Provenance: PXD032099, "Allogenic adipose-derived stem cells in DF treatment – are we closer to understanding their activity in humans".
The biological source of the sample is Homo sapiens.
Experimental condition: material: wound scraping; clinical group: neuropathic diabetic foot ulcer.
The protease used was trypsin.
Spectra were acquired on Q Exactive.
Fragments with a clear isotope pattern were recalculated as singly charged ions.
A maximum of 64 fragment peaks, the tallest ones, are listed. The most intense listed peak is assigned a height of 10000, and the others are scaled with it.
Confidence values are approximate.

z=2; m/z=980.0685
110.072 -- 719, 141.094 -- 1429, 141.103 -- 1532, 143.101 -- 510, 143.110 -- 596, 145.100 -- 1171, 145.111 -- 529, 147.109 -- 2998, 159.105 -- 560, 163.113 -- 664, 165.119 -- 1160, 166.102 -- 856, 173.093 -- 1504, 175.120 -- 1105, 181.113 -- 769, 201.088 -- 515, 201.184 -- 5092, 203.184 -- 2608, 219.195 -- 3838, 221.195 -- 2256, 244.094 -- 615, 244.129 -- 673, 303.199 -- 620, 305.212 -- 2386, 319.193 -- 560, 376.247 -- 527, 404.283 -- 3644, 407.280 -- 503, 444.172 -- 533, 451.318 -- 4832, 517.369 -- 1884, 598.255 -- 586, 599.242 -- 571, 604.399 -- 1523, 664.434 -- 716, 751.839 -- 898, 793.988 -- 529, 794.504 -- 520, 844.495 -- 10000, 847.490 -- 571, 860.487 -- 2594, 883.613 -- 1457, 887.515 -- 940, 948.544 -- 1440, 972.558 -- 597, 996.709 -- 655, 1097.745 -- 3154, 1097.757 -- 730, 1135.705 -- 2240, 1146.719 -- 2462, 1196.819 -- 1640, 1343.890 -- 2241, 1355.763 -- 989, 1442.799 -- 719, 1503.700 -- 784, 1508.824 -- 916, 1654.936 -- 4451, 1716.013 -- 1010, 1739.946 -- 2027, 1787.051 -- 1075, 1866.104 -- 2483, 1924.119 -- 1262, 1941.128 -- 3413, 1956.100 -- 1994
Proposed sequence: TAAENEFVTLK[iTRAQ8plex]K[iTRAQ8plex] - 99%
Modified residues: an iTRAQ 8-plex tag on K11 and an iTRAQ 8-plex tag on K12 | Formula: C74[13C]14H147N21[15N]2O26 | Calculated monoisotopic mass: 1958.1298 Da | Precursor error: -3.8 ppm | Matched intensity: 21% | Bonds covered: 9 of 11 | Precursor neutral mass: 1958.122 Da | Order not shown by the fragments: T1-A2, N5-E6
What each peak is:
173.093 → b2
244.129 → b3
305.212 → intact tag
451.318 → y1
793.988 → y8^2
883.613 → y2
996.709 → y3
1097.745 → y4
1196.819 → y5
1343.890 → y6
1508.824 → b11
1716.013 → y9
1787.051 → y10